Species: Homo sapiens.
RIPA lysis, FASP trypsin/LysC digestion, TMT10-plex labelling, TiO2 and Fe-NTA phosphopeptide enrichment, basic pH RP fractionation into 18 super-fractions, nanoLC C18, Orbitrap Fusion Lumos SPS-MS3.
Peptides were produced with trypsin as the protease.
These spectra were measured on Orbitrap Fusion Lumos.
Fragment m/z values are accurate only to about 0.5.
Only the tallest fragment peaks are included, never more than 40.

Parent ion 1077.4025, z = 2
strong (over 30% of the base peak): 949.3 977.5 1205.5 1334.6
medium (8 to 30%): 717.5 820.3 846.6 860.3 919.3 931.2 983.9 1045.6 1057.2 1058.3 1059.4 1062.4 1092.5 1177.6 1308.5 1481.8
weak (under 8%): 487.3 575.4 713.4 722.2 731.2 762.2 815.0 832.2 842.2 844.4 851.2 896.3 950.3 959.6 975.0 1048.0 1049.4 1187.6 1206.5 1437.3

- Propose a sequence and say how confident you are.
  [+229.1629]-AADTEEMDIEM[+15.9949]DS[+79.9663]GDEA
Estimated confidence: 0.99

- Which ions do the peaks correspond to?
  487.3 is b3 | 575.4 is y6-H3PO4 | 717.5 is b5 | 722.2 is y7-H3PO4 | 820.3 is y7 | 846.6 is b6 | 851.2 is y8-H3PO4 | 931.2 is y8-H2O | 949.3 is y8 | 950.3 is y8 isotope | 959.6 is b7-H2O | 977.5 is b7 | 1062.4 is y9 | 1092.5 is b8 | 1177.6 is y10 or a9 | 1187.6 is b9-H2O | 1205.5 is b9 | 1206.5 is b9 isotope | 1308.5 is y11 | 1334.6 is b10 | 1481.8 is b11